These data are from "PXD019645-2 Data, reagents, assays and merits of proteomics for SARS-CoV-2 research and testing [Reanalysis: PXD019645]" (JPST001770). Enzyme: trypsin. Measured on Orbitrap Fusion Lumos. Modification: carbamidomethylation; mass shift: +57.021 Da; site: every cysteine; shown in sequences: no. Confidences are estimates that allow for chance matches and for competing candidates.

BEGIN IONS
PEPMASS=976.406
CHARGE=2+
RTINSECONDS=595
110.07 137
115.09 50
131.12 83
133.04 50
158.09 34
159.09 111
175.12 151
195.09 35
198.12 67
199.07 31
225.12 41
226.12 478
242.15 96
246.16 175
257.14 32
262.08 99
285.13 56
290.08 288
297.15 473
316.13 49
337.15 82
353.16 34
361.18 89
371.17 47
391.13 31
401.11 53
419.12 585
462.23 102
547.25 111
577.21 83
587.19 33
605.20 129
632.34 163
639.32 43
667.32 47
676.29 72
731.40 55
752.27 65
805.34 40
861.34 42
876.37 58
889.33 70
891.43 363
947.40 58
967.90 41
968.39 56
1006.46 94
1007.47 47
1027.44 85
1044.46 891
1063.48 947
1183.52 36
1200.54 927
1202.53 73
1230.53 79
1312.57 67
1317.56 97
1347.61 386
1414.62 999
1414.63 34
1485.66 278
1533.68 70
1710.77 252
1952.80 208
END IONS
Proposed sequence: CEEWFHGDCVGISEAR, probability 99%
Bond coverage: 12 of 15; Observed mass: 1950.797 Da
Assignments: y1 = 175.12; y2 = 246.16; y4 = 462.23; y6 = 632.34; y7 = 731.40; y8 = 891.43; y9 = 1006.46; y10 = 1063.48; y11 = 1200.54; y12 = 1347.61; y13 = 1533.68; b2 = 290.08; b3 = 419.12; b4 = 605.20; b5 = 752.27; b6 = 889.33; y1-NH3 = 158.09; y11-NH3 = 1183.52; b3-H2O = 401.11; b4-H2O = 587.19; a1 = 133.04; a2 = 262.08; a3 = 391.13; a4 = 577.21; a6 = 861.34; parent-NH3++ = 967.90; int(HG) = 195.09; int(FH-CO) = 257.14; int(FH) = 285.13; int(EW) = 316.13; H immonium = 110.07; W immonium = 159.09
Probably co-isolated: LQPQAPSWPAAEEGEGER/2 at m/z 976.46, with b2 = 242.15; y3 = 361.18; y5 = 547.25; y6 = 676.29; y7 = 805.34; y8 = 876.37; y9 = 947.40; y10 = 1044.46; y11 = 1230.53; y12 = 1317.56; y13 = 1414.62; y14 = 1485.66; y16 = 1710.77